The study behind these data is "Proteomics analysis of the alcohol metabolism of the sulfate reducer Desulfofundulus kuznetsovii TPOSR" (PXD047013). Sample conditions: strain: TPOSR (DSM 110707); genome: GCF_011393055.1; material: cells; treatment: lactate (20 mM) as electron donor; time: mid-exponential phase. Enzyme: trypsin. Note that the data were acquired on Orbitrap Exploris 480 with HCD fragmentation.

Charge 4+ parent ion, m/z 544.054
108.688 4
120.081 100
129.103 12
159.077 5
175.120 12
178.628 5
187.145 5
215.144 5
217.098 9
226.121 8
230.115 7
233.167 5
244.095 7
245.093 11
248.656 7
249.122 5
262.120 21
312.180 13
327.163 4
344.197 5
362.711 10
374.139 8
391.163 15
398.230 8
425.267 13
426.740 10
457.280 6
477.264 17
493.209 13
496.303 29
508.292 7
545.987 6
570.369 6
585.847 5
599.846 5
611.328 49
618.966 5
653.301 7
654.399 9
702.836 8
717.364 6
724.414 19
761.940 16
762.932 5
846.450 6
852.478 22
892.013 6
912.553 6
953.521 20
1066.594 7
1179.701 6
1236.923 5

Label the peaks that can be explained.
175.12 = y(1)+, 312.18 = y(2)+, 425.27 = y(3)+, 496.30 = y(4)+, 248.66 = y(4)++, 611.33 = y(5)+, 724.41 = y(6)+, 362.71 = y(6)++, 398.23 = y(7)++, 852.48 = y(8)+, 426.74 = y(8)++, 953.52 = y(9)+, 477.26 = y(9)++, 1066.59 = y(10)+, 1179.70 = y(11)+, 654.40 = y(12)++, 761.94 = y(14)++, 508.29 = y(14)+++, 545.99 = y(15)+++, 892.01 = y(16)++, 262.12 = b(2)+, 391.16 = b(3)+, 245.09 = b(2)-NH3+, 374.14 = b(3)-NH3+, 159.08 = internal-TG, 230.12 = internal-TGA, 244.10 = internal-NE, 344.20 = internal-TNK, 457.28 = internal-ITNK, 120.08 = Imm-F

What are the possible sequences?
1. FNEFITNKLLTGALDALHR (prob. 0.99)

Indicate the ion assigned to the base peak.
At m/z 120.081 the ion is Imm-F, which denotes the immonium ion of phenylalanine.

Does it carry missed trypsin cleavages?
Uncut after K8; total 1.

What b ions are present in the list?
b2 and b3.

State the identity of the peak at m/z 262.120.
The ion observed at m/z 262.120 is b(2)+. It represents the first 2 residues (FN), charge 1+.